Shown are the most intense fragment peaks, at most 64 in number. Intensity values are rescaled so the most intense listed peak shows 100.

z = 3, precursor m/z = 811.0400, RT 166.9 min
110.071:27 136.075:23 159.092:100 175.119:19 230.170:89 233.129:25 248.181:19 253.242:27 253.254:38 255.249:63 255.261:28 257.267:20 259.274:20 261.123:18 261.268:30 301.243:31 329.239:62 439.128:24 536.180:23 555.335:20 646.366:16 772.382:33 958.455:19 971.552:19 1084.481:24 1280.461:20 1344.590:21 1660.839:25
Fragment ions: immonium W 159.09, cleaved tag 230.17, b1 329.24, b5 772.38, a1 301.24, PY-CO internal 233.13, YC[+57.0215]D internal 439.13, y8 1084.48, PYC[+57.0215]D internal 536.18, immonium Y 136.08, y10 1344.59, b3 555.34, y1 175.12, b6 958.46, PY internal 261.12, y5 646.37
Leading candidate: [+229.1629]-VPEGC[+57.0215]WEPYC[+57.0215]DYIATWR, 0.99
Mods: a TMT 6/10/11-plex tag on the N-terminus, carbamidomethylation on C5 and carbamidomethylation on C10; Explained intensity: 62%; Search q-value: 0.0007; From protein: Cytochrome b561 domain-containing protein (MGAL_10B082362, A0A8B6HJA5); Location: 219-235; Protein's organism: Mytilus galloprovincialis; Neutral mass: 2430.098 Da; Order taken from the database: P2-E3, G4-C5, P8-Y9, C10-Y12, I13-W16

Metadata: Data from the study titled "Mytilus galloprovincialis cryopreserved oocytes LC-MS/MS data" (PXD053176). Taxon: Mytilus galloprovincialis. Recorded for this sample: material: oocytes; multiplexed conditions: seawater control, DMSO 1.5 M, ethylene glycol 1.5 M, each cryoprotectant with flash freezing or monitored slow freezing; fraction: 5. The digesting enzyme was trypsin. Instrument | LTQ Orbitrap Elite.